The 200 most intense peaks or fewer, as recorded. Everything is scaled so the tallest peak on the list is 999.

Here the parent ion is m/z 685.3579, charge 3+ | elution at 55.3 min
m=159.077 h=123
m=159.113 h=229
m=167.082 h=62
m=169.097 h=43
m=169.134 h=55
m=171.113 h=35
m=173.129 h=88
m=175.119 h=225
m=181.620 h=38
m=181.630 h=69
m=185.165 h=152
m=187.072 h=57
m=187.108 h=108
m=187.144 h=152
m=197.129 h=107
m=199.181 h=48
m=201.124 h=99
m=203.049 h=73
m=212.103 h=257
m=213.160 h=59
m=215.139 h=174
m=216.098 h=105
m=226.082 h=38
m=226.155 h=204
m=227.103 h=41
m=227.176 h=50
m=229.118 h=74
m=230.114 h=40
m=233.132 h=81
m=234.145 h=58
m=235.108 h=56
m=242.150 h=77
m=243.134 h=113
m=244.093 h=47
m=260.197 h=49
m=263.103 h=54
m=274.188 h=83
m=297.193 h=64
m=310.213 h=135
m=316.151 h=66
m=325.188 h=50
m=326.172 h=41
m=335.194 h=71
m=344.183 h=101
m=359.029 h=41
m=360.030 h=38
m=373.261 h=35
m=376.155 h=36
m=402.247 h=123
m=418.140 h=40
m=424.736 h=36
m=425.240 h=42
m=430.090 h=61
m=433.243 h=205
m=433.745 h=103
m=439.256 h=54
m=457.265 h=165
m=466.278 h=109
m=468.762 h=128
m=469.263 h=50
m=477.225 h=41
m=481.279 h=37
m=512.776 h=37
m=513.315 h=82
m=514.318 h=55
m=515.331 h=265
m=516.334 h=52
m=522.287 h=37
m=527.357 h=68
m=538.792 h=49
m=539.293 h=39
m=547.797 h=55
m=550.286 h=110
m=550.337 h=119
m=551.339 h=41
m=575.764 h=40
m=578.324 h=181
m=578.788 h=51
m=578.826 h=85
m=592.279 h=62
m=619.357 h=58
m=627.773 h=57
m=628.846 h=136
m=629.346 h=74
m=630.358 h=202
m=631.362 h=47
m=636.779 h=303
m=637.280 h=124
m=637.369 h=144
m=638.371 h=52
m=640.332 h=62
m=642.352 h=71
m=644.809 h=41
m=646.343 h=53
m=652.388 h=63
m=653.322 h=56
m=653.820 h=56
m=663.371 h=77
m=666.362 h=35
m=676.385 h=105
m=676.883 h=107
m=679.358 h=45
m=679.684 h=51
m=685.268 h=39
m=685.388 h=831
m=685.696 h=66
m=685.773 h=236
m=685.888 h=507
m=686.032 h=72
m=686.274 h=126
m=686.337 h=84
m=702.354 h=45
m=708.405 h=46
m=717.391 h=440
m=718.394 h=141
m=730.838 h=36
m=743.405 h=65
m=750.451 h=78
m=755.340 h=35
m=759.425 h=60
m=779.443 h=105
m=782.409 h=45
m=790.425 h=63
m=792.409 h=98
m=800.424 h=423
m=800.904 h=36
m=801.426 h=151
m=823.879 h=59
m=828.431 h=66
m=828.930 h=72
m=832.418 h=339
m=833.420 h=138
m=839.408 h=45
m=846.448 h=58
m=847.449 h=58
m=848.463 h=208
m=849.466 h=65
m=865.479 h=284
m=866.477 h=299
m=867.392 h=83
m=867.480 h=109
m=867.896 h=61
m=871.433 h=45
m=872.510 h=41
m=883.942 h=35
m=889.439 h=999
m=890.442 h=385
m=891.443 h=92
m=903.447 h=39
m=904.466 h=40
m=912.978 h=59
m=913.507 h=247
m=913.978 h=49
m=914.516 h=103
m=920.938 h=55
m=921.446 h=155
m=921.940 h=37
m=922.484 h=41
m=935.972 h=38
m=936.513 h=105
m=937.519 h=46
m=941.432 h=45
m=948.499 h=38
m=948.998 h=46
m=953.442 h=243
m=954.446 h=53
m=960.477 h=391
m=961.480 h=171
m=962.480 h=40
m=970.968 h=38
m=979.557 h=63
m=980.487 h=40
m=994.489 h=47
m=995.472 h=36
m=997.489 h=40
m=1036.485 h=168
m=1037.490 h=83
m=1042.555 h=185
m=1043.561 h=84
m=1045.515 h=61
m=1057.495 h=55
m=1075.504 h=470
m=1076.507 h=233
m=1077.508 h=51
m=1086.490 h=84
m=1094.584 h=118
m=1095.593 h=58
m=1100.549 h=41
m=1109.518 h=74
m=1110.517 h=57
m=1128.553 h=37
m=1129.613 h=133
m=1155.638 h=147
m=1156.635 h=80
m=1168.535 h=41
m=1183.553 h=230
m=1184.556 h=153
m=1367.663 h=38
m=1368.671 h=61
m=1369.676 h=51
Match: GTAPKPGGLSLDAGDSDLQVR (0.99)
PTMs: none | Theoretical neutral mass: 2053.0440 Da | Share of listed intensity explained: 35% | Bond coverage: 15 of 20 | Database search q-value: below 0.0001 | Protein: Carbohydrate sulfotransferase (Chst14, G3HYS9) | Protein positions: 85-105 | Taxon: Cricetulus griseus | Stretches of unproven order: G1-T2, P4-G8
Marked peaks:
mz,ion
159.077,b2
175.119,y1
212.103,b3-H2O
230.114,b3
244.093,int. DAG
274.188,y2
297.193,int. APK
316.151,int. SLD
325.188,int. PGGL
402.247,y3
424.736,b10-H2O++
481.279,b11-H2O++
515.331,y4
516.334,y4 13C
538.792,b12-H2O++
539.293,b12-H2O++ 13C
547.797,b12++
550.337,int. PKPGGL
551.339,int. PKPGGL 13C
630.358,y5
631.362,y5 13C
666.362,b8
679.358,precursor-H2O+++
679.684,precursor-NH3+++
717.391,y6
718.394,y6 13C
779.443,b9
832.418,y7
833.420,y7 13C
848.463,b10-H2O
849.466,b10-H2O 13C
866.477,b10
867.480,b10 13C
871.433,y8-H2O
889.439,y8
890.442,y8 13C
891.443,y8 13C2
904.466,y18-NH3++
912.978,y18++
948.499,y19++
948.998,y19++ 13C
960.477,y9
961.480,y9 13C
962.480,y9 13C2
979.557,b11
1057.495,y10-H2O
1075.504,y10
1076.507,y10 13C
1077.508,y10 13C2
1094.584,b12
1095.593,b12 13C
Probable second peptide in the scan: ITLELGGHTLTSK (2+), giving b2 215.139, y2 234.145, y3 335.194, b4 457.265, y7 743.405, y8 800.424, y9 913.507, y10 1042.555, y11 1155.638

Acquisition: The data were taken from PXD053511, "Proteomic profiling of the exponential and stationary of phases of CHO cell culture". The analysed material came from Cricetulus griseus. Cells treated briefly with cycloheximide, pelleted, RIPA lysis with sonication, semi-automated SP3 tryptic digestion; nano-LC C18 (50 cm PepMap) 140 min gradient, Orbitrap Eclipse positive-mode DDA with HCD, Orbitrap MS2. Conditions of this sample: strain: CHO-K1GS (non-antibody producing); material: cell pellet; medium: CD FortiCHO with 4 mM L-glutamine; treatment: cycloheximide before harvest; dose: 100 µg/ml for 5 min; time: 96 h (exponential phase). Proteolysis was carried out with trypsin. Instrument and fragmentation method: Orbitrap Eclipse, HCD.